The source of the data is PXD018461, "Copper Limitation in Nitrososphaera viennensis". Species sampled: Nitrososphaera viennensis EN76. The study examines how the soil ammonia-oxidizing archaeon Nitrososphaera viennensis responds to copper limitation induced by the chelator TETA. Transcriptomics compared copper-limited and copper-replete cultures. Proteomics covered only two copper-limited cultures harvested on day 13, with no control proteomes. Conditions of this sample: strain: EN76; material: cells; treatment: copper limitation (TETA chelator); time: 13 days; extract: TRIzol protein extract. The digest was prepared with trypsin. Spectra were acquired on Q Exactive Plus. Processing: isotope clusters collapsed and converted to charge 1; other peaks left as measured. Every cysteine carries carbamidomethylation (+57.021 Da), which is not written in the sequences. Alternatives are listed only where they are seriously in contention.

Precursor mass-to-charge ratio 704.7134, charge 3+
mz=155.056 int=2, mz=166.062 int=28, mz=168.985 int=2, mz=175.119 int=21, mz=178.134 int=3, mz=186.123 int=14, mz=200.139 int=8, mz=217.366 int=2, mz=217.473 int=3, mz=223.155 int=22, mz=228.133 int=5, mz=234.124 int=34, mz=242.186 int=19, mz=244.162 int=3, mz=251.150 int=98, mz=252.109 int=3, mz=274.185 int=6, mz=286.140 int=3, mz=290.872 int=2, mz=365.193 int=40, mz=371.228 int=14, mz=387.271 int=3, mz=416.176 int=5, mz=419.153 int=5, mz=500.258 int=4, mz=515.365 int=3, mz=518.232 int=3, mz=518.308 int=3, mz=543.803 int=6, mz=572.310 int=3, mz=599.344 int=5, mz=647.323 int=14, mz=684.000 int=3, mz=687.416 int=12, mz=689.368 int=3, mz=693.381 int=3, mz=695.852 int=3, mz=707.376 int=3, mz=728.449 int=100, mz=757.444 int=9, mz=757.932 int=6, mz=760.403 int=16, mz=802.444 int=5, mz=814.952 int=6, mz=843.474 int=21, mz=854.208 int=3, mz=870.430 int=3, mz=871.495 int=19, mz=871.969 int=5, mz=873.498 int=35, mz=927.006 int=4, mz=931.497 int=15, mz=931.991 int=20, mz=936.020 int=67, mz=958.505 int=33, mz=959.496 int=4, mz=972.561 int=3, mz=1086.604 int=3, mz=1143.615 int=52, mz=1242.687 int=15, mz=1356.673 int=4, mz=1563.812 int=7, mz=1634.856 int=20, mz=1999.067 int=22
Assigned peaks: y1+ = 175.119 | y2+ = 274.185 | y3+ = 387.271 | y4+ = 518.308 | y6+ = 728.449 | y7+ = 843.474 | y8+ = 958.505 | y9+ = 1086.604 | y9++ = 543.803 | y10+ = 1143.615 | y10++ = 572.310 | y11+ = 1242.687 | y14+ = 1563.812 | y15+ = 1634.856 | y17++ = 931.497 | y18+ = 1999.067 | b2+ = 251.150 | b3+ = 365.193 | b7+ = 707.376 | b8+ = 870.430 | b7-H2O+ = 689.368 | a2+ = 223.155 | internal-GK = 186.123 | internal-NI-CO = 200.139 | internal-NI = 228.133 | internal-HN = 252.109 | internal-GKDD = 416.176 | y17++ iso1 = 931.991
Matches:
1. LHNIAGTYVGKDDPIMIVR	confident
PTMs: none
Elemental formula: C94H154N26O27S
Calculated mass: 2111.1197 Da
Precursor mass error: -0.7 ppm
Intensity explained: 61%
Bonds covered: 16 of 18
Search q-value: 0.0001
Protein: Fructose-1,6-bisphosphate aldolase/phosphatase (fbp, A0A060HR72)
Position in protein: 220-238
Organism: Nitrososphaera viennensis
Neutral mass: 2111.118 Da
Residues whose order the peaks leave open: G6-T7, P14-I15